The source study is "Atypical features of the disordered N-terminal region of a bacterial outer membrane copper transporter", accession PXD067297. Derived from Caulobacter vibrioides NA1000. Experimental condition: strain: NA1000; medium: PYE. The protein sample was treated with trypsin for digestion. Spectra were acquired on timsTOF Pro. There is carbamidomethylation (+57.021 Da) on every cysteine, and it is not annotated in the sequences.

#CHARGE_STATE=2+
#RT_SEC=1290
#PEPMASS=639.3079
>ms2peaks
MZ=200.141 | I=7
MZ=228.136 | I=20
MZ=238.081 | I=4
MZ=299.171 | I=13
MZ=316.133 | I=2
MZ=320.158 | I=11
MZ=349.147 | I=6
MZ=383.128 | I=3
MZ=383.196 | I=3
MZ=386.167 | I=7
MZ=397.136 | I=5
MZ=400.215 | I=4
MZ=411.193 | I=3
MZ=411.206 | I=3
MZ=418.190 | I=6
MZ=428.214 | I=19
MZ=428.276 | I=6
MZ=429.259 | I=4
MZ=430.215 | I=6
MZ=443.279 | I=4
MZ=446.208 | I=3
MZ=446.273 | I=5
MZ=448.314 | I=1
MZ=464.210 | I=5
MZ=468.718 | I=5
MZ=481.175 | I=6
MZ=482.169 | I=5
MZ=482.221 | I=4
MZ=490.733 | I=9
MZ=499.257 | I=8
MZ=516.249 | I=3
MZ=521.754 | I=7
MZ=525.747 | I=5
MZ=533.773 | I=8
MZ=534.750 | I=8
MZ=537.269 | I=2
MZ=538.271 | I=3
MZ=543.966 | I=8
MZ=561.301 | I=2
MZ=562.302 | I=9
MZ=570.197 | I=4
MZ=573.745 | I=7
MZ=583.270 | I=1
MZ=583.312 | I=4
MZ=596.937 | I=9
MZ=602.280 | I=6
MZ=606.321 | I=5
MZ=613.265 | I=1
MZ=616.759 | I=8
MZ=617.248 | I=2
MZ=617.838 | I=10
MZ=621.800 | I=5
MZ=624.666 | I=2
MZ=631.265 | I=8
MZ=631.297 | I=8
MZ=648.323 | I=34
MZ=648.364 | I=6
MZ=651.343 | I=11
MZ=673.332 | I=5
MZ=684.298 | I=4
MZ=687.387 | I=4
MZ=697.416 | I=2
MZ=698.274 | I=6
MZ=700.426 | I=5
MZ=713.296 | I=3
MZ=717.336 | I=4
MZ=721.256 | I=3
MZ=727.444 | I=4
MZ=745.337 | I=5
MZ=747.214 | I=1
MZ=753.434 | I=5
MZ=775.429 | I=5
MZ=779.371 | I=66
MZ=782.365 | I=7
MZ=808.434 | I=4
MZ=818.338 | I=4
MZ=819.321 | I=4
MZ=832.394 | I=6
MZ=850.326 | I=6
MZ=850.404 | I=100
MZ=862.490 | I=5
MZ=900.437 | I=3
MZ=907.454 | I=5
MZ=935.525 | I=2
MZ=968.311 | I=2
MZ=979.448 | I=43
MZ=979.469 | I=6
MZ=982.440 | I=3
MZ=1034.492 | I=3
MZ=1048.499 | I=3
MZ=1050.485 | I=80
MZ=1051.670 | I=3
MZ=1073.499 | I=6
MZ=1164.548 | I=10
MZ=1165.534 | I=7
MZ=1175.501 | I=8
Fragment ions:
- y4, 446.27
- y5, 561.30
- y6, 648.32
- y7, 779.37
- y8, 850.40
- y9, 979.45
- y10, 1050.49
- y10^2+, 525.75
- y11, 1164.55
- b2, 228.14
- b3, 299.17
- b4, 428.21
- b5, 499.26
- b7, 717.34
- y6-NH3, 631.30
- y8-H2O, 832.39
- b4-NH3, 411.19
- b5-NH3, 482.22
- b6-NH3, 613.27
- a2, 200.14
- int NAEA, 386.17
Peptide: INAEAMSDATVR [firm]
PTMs: none
Protein match: Hypoxia transcriptional regulator FixK (fixK, A0A0H3C6K6)
Organism: Caulobacter vibrioides